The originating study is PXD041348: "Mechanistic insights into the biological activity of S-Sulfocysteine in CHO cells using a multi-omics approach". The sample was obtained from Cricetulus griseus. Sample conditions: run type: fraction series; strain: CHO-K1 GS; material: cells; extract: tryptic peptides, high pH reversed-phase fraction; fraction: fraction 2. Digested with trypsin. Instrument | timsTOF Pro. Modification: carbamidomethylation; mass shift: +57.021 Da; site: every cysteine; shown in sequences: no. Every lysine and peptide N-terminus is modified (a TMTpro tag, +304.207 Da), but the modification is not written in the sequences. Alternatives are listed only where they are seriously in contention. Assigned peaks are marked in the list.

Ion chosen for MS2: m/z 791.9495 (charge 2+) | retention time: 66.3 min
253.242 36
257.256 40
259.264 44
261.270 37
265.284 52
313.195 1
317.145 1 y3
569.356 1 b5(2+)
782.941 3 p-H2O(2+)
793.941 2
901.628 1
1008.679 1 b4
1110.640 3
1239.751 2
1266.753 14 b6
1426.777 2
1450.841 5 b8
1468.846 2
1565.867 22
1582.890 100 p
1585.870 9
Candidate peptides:
  LASKEEPSN	more likely than not, 80%
Neutral mass: 1581.884 Da